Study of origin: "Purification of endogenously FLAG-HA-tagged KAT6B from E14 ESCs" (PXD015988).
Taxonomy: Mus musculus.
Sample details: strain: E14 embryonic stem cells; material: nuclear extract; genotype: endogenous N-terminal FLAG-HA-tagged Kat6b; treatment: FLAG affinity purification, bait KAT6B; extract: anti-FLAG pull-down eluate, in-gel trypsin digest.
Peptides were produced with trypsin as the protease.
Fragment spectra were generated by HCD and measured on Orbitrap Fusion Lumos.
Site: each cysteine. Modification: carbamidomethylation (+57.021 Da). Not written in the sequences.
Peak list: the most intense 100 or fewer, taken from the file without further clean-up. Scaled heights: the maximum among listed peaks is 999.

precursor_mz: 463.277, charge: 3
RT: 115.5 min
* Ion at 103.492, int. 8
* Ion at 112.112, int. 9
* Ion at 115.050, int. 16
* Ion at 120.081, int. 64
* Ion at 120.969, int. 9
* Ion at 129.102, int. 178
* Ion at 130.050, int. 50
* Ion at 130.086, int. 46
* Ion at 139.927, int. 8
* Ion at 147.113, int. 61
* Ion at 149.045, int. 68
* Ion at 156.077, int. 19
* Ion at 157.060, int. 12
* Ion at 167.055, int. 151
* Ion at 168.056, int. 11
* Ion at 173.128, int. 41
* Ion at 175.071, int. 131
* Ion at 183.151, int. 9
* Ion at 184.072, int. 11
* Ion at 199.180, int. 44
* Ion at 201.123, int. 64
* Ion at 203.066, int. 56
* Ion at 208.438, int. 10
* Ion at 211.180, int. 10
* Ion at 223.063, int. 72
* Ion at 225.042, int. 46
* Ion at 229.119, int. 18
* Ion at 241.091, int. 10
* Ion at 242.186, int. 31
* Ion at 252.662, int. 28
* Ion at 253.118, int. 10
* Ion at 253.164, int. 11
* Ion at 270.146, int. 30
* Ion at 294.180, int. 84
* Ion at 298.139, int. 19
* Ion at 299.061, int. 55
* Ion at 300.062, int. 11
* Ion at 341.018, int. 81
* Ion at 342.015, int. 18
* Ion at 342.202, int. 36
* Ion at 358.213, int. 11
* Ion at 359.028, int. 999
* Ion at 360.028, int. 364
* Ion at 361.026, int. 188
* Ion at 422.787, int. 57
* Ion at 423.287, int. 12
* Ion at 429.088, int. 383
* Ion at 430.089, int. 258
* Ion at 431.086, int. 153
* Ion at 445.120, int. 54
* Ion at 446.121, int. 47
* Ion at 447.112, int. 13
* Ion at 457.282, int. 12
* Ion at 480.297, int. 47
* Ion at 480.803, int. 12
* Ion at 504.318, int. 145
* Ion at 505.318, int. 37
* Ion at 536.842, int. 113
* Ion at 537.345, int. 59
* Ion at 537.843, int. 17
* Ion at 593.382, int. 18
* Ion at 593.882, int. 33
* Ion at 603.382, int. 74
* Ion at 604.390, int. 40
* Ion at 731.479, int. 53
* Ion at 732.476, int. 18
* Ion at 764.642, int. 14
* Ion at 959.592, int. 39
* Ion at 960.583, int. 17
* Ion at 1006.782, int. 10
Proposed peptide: DSILDIKVPIFK (almost certain, 99%)
Monoisotopic mass: 1386.8123 Da
Matched peaks: 147.11 = y1 | 294.18 = y2 | 504.32 = y4 | 252.66 = y4++ | 603.38 = y5 | 731.48 = y6 | 422.79 = y7++ | 959.59 = y8 | 480.30 = y8++ | 536.84 = y9++ | 593.38 = y10++ | 203.07 = b2 | 129.10 = y1-H2O | 130.09 = y1-NH3 | 298.14 = b3-H2O | 175.07 = a2 | 342.20 = int. ILD | 358.21 = int. PIF | 457.28 = int. VPIF | 120.08 = imm(F) | 253.16 = y4++ M+1 | 423.29 = y7++ M+1 | 480.80 = y8++ M+1 | 505.32 = y4 M+1 | 537.35 = y9++ M+1 | 537.84 = y9++ M+2 | 604.39 = y5 M+1 | 732.48 = y6 M+1